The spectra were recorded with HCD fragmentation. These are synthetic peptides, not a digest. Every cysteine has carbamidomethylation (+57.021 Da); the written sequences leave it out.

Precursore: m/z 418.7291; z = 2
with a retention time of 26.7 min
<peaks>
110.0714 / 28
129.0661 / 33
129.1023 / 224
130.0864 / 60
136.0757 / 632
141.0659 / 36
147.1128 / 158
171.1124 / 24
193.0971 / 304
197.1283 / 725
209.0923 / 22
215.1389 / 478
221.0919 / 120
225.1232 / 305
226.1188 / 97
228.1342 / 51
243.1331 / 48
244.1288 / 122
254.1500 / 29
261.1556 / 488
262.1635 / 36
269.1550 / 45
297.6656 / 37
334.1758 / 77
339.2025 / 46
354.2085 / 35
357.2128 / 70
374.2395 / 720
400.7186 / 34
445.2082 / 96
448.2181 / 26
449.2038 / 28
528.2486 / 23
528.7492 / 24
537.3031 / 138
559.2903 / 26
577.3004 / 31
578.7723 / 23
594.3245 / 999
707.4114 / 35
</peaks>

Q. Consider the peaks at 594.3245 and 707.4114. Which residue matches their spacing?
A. The difference is 113.0869, which corresponds to leucine or isoleucine (L/I), residue mass 113.0841.

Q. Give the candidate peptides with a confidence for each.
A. ELGYLNK - very high, 99%

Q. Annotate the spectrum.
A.
147.1128  y1 +K
261.1556  y2 +N
374.2395  y3 +L
537.3031  y4 +Y
269.1550  y4(2+)
594.3245  y5 +G
297.6656  y5(2+)
707.4114  y6 +L
354.2085  y6(2+)
243.1331  b2 +EL
129.1023  y1-H2O
130.0864  y1-NH3
244.1288  y2-NH3
357.2128  y3-NH3
577.3004  y5-NH3
225.1232  b2-H2O
445.2082  b4-H2O
215.1389  a2
171.1124  LG internal
193.0971  GY-CO internal
221.0919  GY internal
228.1342  LN internal
334.1758  LGY internal
448.2181  GYLN internal
136.0757  Imm-Y

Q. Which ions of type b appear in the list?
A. b2.

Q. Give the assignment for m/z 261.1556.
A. The ion y2 accounts for m/z 261.1556: the last 2 residues (NK), charge 1+.